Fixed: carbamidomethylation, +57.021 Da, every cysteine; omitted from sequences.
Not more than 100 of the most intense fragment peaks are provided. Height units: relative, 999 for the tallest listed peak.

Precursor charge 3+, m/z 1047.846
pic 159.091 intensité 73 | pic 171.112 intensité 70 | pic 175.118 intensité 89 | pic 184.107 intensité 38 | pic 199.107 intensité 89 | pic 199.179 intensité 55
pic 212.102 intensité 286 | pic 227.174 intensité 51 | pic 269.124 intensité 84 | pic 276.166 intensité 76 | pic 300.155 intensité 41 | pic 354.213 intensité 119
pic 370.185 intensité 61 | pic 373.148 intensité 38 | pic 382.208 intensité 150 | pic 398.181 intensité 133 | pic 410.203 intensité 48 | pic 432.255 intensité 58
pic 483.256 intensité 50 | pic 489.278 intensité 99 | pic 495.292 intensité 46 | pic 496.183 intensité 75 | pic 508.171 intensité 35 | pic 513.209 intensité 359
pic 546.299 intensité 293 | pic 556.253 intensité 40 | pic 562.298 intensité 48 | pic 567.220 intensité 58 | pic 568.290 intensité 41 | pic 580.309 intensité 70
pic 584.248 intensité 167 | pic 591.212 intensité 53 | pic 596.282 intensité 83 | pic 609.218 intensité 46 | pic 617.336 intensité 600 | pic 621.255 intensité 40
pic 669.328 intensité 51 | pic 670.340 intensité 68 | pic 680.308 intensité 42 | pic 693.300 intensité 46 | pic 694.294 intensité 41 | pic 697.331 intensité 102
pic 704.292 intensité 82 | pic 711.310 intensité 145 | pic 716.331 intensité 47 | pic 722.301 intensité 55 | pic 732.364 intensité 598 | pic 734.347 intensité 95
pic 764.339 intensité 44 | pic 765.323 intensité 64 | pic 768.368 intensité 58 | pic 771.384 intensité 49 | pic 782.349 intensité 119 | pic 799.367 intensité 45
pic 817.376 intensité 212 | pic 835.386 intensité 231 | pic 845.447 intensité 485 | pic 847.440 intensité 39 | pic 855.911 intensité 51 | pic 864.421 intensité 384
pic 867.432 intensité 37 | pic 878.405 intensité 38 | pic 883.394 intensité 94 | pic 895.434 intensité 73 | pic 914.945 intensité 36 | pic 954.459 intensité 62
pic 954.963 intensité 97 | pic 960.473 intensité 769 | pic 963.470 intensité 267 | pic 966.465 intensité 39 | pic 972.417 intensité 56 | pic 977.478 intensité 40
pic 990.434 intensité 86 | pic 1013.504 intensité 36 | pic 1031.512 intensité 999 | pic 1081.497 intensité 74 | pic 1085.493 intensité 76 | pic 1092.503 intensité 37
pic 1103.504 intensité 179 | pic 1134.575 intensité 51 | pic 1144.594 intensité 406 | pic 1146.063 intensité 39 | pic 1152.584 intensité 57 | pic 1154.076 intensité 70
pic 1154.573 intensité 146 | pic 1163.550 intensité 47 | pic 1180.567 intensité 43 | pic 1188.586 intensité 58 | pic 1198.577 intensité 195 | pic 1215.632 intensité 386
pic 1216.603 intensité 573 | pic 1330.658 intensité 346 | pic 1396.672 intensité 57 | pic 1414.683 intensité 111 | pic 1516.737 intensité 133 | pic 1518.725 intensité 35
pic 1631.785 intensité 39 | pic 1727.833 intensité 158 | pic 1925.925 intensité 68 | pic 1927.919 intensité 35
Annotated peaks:
159.091 → imm W
171.112 → int(GI)
175.118 → y1
184.107 → int(PN-CO)
199.107 → int(TP)
199.179 → a2
212.102 → int(PN)
227.174 → b2
269.124 → int(PGGG)
276.166 → y2
300.155 → int(DAL)
373.148 → int(WDA)
382.208 → int(PGGGI)
398.181 → int(PNW)
410.203 → int(PTPN)
432.255 → y4
489.278 → y5
513.209 → int(PNWD)
546.299 → y6
584.248 → int(PNWDA)
596.282 → int(PTPNW)
617.336 → y7
670.340 → b7-CH4SO
697.331 → int(PNWDAL)
711.310 → int(PTPNWD)
716.331 → b7-H2O
732.364 → y8
771.384 → b8-CH4SO
817.376 → b8-H2O
835.386 → b8
845.447 → y9
855.911 → y17-NH3 2+
864.421 → y17 2+
914.945 → y18 2+
954.459 → y19-H2O 2+
954.963 → y19-NH3 2+
960.473 → y10
963.470 → y19 2+
1013.504 → y11-H2O
1031.512 → y11
1085.493 → b12-H2O
1103.504 → b12
1144.594 → y12
1152.584 → b13-CH4SO
1154.076 → y24 2+
1154.573 → y24 2+ 13C
1198.577 → b13-H2O
1215.632 → y13
1330.658 → y14
1396.672 → b15-H2O
1414.683 → b15
1516.737 → y15
1727.833 → y17
1925.925 → y19
Candidates, best first:
- ILSDTGM(+15.99)TPGGGIPTPNWDALADIDAGGGVTR	0.99
Modifications: oxidation on M7
Calculated mass: 3140.5084 Da
Share of listed intensity explained: 77%
Bond coverage: 20 of 31
Order taken from the database: S3-T8, P9-G12, P16-N17, G29-V30

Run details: The sample originates from Arabidopsis thaliana. The proteins underwent trypsin digestion.